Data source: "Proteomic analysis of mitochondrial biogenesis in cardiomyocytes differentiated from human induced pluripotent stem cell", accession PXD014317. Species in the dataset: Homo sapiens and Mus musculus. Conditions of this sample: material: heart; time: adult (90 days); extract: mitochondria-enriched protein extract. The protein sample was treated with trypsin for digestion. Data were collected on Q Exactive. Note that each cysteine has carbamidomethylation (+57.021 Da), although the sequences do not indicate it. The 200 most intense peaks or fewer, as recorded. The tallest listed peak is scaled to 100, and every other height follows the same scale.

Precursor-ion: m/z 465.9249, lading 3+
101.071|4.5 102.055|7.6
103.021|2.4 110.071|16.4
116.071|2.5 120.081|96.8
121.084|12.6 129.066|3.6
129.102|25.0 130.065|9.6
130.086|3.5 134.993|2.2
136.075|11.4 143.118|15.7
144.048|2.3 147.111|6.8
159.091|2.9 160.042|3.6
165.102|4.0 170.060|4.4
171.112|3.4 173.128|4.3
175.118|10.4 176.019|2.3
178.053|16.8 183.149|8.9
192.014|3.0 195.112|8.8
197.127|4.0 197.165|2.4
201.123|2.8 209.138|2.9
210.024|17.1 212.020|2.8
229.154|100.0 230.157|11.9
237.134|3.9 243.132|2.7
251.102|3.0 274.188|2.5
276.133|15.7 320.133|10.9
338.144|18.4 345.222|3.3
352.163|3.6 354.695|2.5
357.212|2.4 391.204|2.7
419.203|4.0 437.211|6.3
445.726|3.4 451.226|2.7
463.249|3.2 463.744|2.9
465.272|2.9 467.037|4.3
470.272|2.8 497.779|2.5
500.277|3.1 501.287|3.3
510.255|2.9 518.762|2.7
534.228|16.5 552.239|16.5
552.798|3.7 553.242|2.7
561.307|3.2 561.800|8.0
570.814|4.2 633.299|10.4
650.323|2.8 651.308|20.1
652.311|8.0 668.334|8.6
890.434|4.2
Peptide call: EAHVDVKFQLPI (0.99)
PTMs: none | Calculated mass: 1394.7558 Da | Error: -2.1 ppm | Explained intensity: 60% | Cleavages seen: 6 of 11 | Protein's organism: Mus musculus | Residues whose order the peaks leave open: E1-H3, K7-F8, Q9-L10, P11-I12
What each peak is:
* 229.154 = y2
* 120.081 = immonium F
* 651.308 = b6
* 338.144 = b3
* 552.239 = b5
* 534.228 = b5-H2O
* 110.071 = immonium H
* 276.133 = internal FQ
* 121.084 = immonium F iso1
* 230.157 = y2 iso1
* 320.133 = b3-H2O
* 633.299 = b6-H2O
* 652.311 = b6 iso1
* 102.055 = a1
* 437.211 = b4
* 101.071 = immonium Q
* 419.203 = b4-H2O
* 237.134 = internal HV
* 352.163 = internal HVD
* 209.138 = internal HV-CO
* 463.744 = b8²⁺
* 518.762 = b9-H2O²⁺
* 451.226 = internal HVDV
* 553.242 = b5 iso1